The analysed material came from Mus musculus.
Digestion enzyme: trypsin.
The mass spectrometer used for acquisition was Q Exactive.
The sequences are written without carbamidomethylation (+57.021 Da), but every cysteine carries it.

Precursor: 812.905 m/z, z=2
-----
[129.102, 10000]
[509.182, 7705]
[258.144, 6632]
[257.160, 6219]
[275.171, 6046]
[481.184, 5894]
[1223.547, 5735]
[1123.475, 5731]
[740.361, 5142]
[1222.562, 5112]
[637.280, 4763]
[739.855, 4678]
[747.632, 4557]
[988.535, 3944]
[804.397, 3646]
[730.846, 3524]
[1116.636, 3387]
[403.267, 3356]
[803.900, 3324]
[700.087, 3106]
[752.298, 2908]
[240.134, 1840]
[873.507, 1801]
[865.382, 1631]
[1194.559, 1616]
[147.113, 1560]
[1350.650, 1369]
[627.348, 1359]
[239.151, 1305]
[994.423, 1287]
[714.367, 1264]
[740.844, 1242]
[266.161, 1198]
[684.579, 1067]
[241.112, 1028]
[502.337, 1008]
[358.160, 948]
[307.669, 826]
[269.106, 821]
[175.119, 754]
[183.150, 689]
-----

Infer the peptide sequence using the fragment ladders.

Given a precursor m/z of 812.905 and a charge of 2+, the neutral mass equals 1623.795 Da.

y ladder from the C-terminus, baseline water + proton = 19.018:
y1 147.113: +128.095 = K
y2 275.171: +128.058 = Q
y3 403.267: +128.096 = K
y4 502.337: +99.070 = V
y ion 873.507: +371.170 = a stretch of undetermined residues
y ion 988.535: +115.028 = D
y ion 1116.636: +128.101 = K
Intact peptide (MH+) less the final y ion: 508.17 = a stretch of undetermined residues

b ions read from the N-terminal end; the starting point is a proton (1.007):
b ion 509.182: +508.175 = a stretch of undetermined residues
b ion 637.280: +128.098 = K
b ion 752.298: +115.018 = D
b ion 865.382: +113.084 = L/I
b ion 994.423: +129.041 = E
b ion 1123.475: +129.052 = E
b ion 1222.562: +99.087 = V
b ion 1350.650: +128.088 = K
Going from the last b ion to the whole peptide (MH+ minus water): 256.14 = a gap that may be K + Q (this step gives no order)

Partial sequence: [gap 508.175]KDLEEVKQK. L stands for leucine or isoleucine, which have the same mass.

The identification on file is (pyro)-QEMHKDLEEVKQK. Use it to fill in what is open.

Gap 508.175 -> (pyro)-QEMH (508.174)
The peptide's calculated mass is 1623.793 Da.

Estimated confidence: confident, 99%
Interpreted peaks:
129.102 → y1-H2O
147.113 → y1
241.112 → int MH-CO
257.160 → y2-H2O
258.144 → y2-NH3
266.161 → int HK
269.106 → int MH
275.171 → y2
358.160 → int DLE
403.267 → y3
481.184 → a4
502.337 → y4
509.182 → b4
627.348 → y10 2+
637.280 → b5
730.846 → b12-H2O 2+
739.855 → b12 2+
740.361 → b12 2+ isotope
752.298 → b6
803.900 → precursor-H2O 2+
804.397 → precursor-NH3 2+
865.382 → b7
873.507 → y7
988.535 → y8
994.423 → b8
1116.636 → y9
1123.475 → b9
1222.562 → b10
1350.650 → b11